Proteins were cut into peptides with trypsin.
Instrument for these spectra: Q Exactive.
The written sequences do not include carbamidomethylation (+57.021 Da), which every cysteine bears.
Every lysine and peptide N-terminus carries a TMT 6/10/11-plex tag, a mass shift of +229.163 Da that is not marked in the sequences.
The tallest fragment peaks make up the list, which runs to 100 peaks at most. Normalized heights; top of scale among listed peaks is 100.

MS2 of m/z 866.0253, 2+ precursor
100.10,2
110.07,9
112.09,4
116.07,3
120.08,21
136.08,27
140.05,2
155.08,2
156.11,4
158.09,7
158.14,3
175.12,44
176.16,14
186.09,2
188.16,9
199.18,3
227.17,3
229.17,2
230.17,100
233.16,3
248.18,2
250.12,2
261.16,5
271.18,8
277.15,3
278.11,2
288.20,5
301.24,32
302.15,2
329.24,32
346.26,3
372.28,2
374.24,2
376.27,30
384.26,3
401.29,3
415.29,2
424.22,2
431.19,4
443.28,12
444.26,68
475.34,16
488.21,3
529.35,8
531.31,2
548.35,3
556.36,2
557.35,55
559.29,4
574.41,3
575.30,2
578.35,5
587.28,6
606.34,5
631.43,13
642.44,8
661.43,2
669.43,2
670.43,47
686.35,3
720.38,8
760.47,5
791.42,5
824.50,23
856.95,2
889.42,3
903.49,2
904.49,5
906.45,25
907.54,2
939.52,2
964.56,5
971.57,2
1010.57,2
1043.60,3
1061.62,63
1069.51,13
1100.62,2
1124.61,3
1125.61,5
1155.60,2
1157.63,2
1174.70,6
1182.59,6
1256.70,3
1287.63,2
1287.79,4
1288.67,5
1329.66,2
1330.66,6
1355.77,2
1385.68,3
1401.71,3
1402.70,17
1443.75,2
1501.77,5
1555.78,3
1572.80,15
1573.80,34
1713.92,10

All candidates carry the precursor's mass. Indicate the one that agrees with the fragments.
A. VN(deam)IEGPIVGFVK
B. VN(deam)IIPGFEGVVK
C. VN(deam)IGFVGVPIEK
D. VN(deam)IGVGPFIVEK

B, that is, VN(deam)IIPGFEGVVK. Matched b and y ions stand at 9 for A, 21 for B, 7 for C and 7 for D.

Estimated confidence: 0.99
Explained peaks:
m/z 120.08: Imm-F
m/z 155.08: PG internal
m/z 199.18: II-CO internal
m/z 227.17: II internal
m/z 230.17: tag ion
m/z 301.24: a1
m/z 302.15: PGF internal
m/z 329.24: b1
m/z 376.27: y1
m/z 431.19: PGFE internal
m/z 444.26: b2
m/z 475.34: y2
m/z 488.21: PGFEG internal
m/z 529.35: a3
m/z 531.31: y8²⁺
m/z 557.35: b3
m/z 574.41: y3
m/z 587.28: PGFEGV internal
m/z 631.43: y4
m/z 642.44: a4
m/z 670.43: b4
m/z 760.47: y5
m/z 824.50: b6
m/z 907.54: y6
m/z 964.56: y7
m/z 971.57: b7
m/z 1043.60: y8-H2O
m/z 1061.62: y8
m/z 1100.62: b8
m/z 1157.63: b9
m/z 1174.70: y9
m/z 1256.70: b10
m/z 1287.79: y10
m/z 1355.77: b11